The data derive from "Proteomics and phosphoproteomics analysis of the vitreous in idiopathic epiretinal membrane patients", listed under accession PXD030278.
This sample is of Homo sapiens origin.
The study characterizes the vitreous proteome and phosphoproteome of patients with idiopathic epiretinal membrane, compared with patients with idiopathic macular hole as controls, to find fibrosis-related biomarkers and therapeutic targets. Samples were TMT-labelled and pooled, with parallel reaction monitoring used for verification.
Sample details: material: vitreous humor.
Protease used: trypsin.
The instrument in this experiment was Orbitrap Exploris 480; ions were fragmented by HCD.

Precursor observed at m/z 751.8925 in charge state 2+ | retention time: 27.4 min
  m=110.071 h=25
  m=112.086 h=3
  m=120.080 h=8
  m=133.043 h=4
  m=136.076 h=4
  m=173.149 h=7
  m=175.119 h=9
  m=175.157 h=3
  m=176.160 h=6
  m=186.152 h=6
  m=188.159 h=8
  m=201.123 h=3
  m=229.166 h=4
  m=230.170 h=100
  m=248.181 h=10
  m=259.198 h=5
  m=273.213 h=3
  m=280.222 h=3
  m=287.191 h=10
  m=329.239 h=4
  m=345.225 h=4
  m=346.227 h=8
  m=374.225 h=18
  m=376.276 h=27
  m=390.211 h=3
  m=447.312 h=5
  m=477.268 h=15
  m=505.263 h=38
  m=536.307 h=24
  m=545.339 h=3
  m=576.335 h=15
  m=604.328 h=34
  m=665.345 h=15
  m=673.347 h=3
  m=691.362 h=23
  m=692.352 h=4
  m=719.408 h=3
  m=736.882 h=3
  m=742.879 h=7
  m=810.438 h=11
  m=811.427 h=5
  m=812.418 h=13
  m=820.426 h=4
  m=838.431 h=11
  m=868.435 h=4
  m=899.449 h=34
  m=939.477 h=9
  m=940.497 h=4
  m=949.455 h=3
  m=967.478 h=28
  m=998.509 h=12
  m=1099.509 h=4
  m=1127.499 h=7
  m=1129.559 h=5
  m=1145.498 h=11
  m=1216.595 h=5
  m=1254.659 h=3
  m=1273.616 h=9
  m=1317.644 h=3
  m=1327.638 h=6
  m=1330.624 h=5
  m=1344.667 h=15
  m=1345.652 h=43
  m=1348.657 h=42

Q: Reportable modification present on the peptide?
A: Modified: yes (a TMT 6/10/11-plex tag on the N-terminus, carbamidomethylation on C8 and a TMT 6/10/11-plex tag on K9).

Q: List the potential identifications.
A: [TMT6plex]-GSMVSFEC[Carbamidomethyl]K[TMT6plex]
Certainty: 99%

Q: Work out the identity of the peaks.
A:
m/z 120.08: imm(F)
m/z 133.04: imm(C(cam))
m/z 230.17: cleaved tag
m/z 259.20: a1
m/z 287.19: b1
m/z 346.23: a2
m/z 374.23: b2
m/z 376.28: y1
m/z 477.27: a3
m/z 505.26: b3
m/z 536.31: y2
m/z 576.34: a4
m/z 604.33: b4
m/z 665.35: y3
m/z 673.35: b5-H2O
m/z 691.36: b5
m/z 742.88: precursor-H2O(2+)
m/z 810.44: a6
m/z 812.42: y4
m/z 820.43: b6-H2O
m/z 838.43: b6
m/z 899.45: y5
m/z 939.48: a7
m/z 949.46: b7-H2O
m/z 967.48: b7
m/z 998.51: y6
m/z 1099.51: a8
m/z 1127.50: b8
m/z 1129.56: y7
m/z 1216.60: y8

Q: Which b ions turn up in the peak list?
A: b1, b2, b3, b4, b5, b6, b7 and b8.

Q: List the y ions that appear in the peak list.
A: y1, y2, y3, y4, y5, y6, y7 and y8.

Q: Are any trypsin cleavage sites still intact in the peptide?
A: No missed cleavages.

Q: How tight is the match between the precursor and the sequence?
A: The deviation from the calculated m/z of 751.8910 is +2.0 ppm.